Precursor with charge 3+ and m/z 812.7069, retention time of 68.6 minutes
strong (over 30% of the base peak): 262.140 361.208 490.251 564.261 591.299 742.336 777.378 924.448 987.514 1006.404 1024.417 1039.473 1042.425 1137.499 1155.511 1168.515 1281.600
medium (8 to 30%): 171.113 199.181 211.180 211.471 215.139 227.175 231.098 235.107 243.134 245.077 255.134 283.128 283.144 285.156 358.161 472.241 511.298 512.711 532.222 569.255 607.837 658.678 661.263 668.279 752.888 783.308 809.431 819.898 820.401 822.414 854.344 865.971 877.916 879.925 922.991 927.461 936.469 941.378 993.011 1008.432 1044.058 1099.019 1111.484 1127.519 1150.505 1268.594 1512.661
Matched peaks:
| m/z | ion |
|---|---|
| 262.140 | y2 +DK |
| 361.208 | y3 +V |
| 490.251 | y4 +E |
| 591.299 | y5 +T |
| 777.378 | y6 +W |
| 924.448 | y7 +F |
| 1039.473 | y8 +D |
| 1168.515 | y9 +E |
| 1281.600 | y10 +L |
| 668.279 | b5 |
| 783.308 | b6 +D |
| 854.344 | b7 +A |
| 941.378 | b8 +S |
| 1042.425 | b9 +T |
| 1155.511 | b10 +L |
| 1268.594 | b11 +L |
| 1512.661 | b13 +ED |
| 472.241 | y4-H2O |
| 1150.505 | y9-H2O |
| 1024.417 | b9-H2O |
| 512.711 | b9-H2O²⁺ |
| 1137.499 | b10-H2O |
| 569.255 | b10-H2O²⁺ |
| 283.144 | a2 |
| 1127.519 | a10 |
| 199.181 | internal-LL-CO |
| 215.139 | internal-TL |
| 227.175 | internal-LL |
| 231.098 | internal-TE |
| 243.134 | internal-LE |
| 245.077 | internal-ED |
| 358.161 | internal-LED |
Match: FYGYHDASTLLEDFWTEVDK (high, 99%)
Mods: none; Formula: C114H154N24O36; Intensity explained: 68%; Backbone bonds with an ion: 14 of 19; Residues the ladder does not order: F1-H5, D19-K20

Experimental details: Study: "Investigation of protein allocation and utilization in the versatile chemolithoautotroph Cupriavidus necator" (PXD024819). This sample is of Cupriavidus necator H16 origin. Sample conditions: strain: H16 (DSM 428); genome: GCA_000009285.2; material: whole cells; setting: chemostat steady state; medium: minimal medium, ammonium limitation (fructose carbon source); dilution rate: 0.25 per hour. enzyme=trypsin. Instrument: Q Exactive HF; fragmentation: HCD.